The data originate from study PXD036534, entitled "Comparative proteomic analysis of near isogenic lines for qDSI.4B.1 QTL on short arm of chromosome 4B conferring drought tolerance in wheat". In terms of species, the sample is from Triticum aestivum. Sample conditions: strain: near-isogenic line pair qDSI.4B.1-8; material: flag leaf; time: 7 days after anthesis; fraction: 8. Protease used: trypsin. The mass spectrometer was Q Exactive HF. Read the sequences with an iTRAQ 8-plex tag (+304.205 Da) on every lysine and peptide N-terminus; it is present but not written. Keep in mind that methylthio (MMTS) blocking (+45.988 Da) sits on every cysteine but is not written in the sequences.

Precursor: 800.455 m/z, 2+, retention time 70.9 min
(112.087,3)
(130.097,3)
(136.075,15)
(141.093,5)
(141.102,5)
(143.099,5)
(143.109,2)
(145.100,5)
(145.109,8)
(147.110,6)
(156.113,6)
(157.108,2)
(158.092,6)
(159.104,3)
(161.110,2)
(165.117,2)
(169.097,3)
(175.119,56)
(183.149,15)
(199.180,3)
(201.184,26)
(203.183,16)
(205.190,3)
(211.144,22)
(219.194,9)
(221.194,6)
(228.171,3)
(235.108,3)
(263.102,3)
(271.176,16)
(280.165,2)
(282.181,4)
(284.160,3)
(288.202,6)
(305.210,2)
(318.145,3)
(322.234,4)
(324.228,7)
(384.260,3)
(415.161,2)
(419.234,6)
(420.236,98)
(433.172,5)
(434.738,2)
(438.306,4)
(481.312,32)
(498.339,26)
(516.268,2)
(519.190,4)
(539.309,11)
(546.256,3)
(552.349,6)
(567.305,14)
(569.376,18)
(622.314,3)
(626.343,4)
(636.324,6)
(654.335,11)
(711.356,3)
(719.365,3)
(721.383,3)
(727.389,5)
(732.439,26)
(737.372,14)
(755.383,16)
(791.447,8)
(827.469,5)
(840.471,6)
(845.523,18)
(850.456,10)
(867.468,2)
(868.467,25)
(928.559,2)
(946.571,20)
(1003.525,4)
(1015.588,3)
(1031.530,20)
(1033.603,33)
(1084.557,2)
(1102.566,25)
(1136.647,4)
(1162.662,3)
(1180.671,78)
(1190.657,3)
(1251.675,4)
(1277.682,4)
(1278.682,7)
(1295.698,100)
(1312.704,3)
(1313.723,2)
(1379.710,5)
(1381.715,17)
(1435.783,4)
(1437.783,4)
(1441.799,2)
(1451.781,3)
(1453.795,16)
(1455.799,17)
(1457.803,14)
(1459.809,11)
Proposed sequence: DFSTLYAPLIR, confident, 99%
Modified residues: only the fixed ones; Calculated mass: 1598.8975 Da; Backbone bonds with an ion: 9 of 10; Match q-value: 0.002; Precursor neutral mass: 1598.895 Da; Order not shown by the fragments: P8-L9
Fragment ions: 175.119 -> y1 +R, 288.202 -> y2 +I, 498.339 -> y4 +PL, 569.376 -> y5 +A, 732.439 -> y6 +Y, 845.523 -> y7 +L, 946.571 -> y8 +T, 1033.603 -> y9 +S, 1180.671 -> y10 +F, 420.236 -> b1 +D, 567.305 -> b2 +F, 654.335 -> b3 +S, 755.383 -> b4 +T, 868.467 -> b5 +L, 1031.530 -> b6 +Y, 1102.566 -> b7 +A, 1312.704 -> b9 +PL, 157.108 -> y1-18, 158.092 -> y1-17, 271.176 -> y2-17, 384.260 -> y3-17, 481.312 -> y4-17, 552.349 -> y5-17, 928.559 -> y8-18, 1015.588 -> y9-18, 1162.662 -> y10-18, 636.324 -> b3-18, 737.372 -> b4-18, 850.456 -> b5-18, 1084.557 -> b7-18, 539.309 -> a2, 626.343 -> a3, 727.389 -> a4, 840.471 -> a5, 791.447 -> parent-18^2, 141.102 -> int AP-28, 169.097 -> int AP, 183.149 -> int PL-28, 211.144 -> int PL, 235.108 -> int FS, 282.181 -> int APL, 324.228 -> int PLI, 112.087 -> immonium R-17, 136.075 -> immonium Y, 305.210 -> tag ion